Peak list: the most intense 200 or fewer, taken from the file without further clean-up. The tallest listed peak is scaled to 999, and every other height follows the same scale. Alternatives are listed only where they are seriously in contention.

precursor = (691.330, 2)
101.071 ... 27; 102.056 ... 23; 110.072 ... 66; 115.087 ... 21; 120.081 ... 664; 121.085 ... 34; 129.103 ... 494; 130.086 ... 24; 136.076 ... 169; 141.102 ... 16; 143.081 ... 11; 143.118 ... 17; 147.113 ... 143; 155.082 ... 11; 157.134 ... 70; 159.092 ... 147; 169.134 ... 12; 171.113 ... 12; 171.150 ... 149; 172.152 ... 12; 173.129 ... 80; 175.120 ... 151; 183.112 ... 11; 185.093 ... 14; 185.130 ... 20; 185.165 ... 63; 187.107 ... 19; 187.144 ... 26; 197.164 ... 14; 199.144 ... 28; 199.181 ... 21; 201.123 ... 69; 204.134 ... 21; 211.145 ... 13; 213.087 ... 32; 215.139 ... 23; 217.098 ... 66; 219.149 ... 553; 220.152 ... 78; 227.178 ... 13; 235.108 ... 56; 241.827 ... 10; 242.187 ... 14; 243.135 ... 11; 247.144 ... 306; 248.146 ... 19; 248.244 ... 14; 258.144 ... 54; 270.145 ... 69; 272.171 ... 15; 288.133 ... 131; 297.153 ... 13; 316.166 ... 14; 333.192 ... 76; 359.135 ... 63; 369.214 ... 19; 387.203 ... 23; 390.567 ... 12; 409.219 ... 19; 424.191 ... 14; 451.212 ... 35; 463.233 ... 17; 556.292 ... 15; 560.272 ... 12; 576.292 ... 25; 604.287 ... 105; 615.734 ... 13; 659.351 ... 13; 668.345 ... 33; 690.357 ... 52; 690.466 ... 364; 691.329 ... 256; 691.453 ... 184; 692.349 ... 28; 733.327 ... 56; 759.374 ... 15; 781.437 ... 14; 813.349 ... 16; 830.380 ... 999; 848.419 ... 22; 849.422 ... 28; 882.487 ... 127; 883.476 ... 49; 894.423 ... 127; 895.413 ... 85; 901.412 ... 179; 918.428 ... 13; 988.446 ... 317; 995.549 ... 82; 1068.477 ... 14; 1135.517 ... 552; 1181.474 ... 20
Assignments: 175.12 y1 +R, 604.29 y4 +YHE, 733.33 y5 +E, 830.38 y6 +P, 901.41 y7 +A, 451.21 y7++, 988.45 y8 +S, 1135.52 y9 +F, 247.14 b2 +FV, 424.19 y3-NH3, 813.35 y6-NH3, 463.23 b4-H2O, 219.15 a2, 691.33 parent++, 217.10 int. FS-H2O, 235.11 int. FS, 102.06 imm E, 110.07 imm H, 120.08 imm F, 136.08 imm Y, 121.09 imm F 13C, 220.15 a2 13C, 248.15 b2 13C
Leading candidate: FVFSAPEYHER (99%)
Modified residues: none
Elemental formula: C65H88N16O18
Intensity explained: 57%
Bond coverage: 7 of 10
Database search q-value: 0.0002

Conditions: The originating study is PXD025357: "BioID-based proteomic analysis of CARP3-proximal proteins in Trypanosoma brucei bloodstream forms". The sample is from Trypanosoma brucei. Recorded for this sample: material: cells; time: bloodstream form. The protein sample was treated with trypsin for digestion. Measurements were performed with Q Exactive as the instrument. Peaks come from MaxQuant's processed lists, in which most multiply charged fragments are given as 1+.